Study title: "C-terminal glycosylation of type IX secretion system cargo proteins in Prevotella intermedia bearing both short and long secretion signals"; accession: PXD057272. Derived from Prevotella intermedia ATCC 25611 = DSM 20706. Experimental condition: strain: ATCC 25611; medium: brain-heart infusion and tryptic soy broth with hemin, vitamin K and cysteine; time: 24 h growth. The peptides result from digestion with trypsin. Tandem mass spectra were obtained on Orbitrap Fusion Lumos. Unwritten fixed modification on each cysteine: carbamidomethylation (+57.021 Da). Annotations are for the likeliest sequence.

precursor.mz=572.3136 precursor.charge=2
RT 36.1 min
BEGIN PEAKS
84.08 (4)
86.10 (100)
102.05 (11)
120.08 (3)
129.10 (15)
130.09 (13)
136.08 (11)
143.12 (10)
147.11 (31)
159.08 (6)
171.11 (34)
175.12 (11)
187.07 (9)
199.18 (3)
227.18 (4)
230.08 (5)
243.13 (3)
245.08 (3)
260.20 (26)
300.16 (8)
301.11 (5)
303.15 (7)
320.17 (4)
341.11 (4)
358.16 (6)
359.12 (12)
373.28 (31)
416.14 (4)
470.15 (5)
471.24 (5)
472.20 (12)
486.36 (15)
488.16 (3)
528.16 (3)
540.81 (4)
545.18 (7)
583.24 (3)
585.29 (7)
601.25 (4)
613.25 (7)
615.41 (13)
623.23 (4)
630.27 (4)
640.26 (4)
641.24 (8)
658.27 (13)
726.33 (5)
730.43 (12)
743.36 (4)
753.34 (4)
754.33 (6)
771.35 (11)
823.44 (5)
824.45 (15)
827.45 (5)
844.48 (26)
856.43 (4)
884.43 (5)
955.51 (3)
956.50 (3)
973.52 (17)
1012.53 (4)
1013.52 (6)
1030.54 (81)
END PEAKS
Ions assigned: y1 +K 147.11, y2 +L 260.20, y3 +L 373.28, y4 +I 486.36, y5 +E 615.41, y6 +D 730.43, y7 +N 844.48, y8 +E 973.52, y9 +G 1030.54, b2 +IG 171.11, b3 +E 300.16, b6 +NDE 658.27, b7 +I 771.35, b8 +L 884.43, y1-H2O 129.10, y1-NH3 130.09, y7-NH3 827.45, y8-H2O 955.51, y9-H2O 1012.53, b6-H2O 640.26, b6-NH3 641.24, b7-H2O 753.34, b7-NH3 754.33, a2 143.12, a6 630.27, a7 743.36, int GE-CO 159.08, int GE 187.07, int IL-CO 199.18, int IL 227.18, int ND 230.08, int EI 243.13, int DE 245.08, int GEN 301.11, int END-H2O 341.11, int DEI 358.16, int END 359.12, int GEND 416.14, int DEIL 471.24, int NDEI 472.20, int ENDE 488.16, imm K-NH3 84.08, imm L/I 86.10, imm E 102.05, y8-H2O 13C 956.50
Leading candidate: IGENDEILLK
ID confidence: 0.99
PTMs: none
Formula: C50H86N12O18
Calculated mass: 1142.6183 Da
Share of listed intensity explained: 84%
Bonds covered: 9 of 9
Residues whose order the peaks leave open: none